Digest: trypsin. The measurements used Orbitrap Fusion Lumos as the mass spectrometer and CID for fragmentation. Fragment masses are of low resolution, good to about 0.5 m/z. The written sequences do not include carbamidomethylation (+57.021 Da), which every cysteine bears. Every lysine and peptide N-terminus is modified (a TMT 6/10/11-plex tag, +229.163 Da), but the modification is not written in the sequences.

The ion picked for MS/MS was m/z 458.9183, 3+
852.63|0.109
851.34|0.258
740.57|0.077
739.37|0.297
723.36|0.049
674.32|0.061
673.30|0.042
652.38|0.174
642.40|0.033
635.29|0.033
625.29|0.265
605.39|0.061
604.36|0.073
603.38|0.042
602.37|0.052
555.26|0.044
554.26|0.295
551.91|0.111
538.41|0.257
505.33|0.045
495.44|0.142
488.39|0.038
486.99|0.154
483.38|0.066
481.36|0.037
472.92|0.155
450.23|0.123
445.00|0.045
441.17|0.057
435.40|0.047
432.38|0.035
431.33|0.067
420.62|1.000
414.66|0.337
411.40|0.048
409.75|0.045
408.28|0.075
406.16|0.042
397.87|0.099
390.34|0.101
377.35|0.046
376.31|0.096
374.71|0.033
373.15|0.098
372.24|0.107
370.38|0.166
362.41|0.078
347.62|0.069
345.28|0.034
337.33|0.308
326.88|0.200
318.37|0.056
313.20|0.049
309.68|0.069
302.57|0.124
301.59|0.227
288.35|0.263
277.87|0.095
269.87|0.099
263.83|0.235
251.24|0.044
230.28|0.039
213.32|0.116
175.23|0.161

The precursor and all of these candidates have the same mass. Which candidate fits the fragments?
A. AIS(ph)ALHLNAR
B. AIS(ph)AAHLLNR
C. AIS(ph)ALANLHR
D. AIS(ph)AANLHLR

Result: D, AIS(ph)AANLHLR. b and y ions with a match: 9 for A, 10 for B, 10 for C and 13 for D.

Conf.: 0.99
Peak labels: y1 +R (175.23); y2 +L (288.35); y3++ +H (213.32); y4 +L (538.41); y4++ (269.87); y7++ +AAN (397.87); y8++ +S(ph) (481.36); b2 +AI (414.66); y3-NH3 (408.28); b3-H3PO4 (483.38); b6-H3PO4++ (370.38); b7-H3PO4 (852.63); b8-H3PO4++ (495.44); b9-H3PO4++ (551.91); y5++ or b4++ (326.88); b4 or y5 (652.38)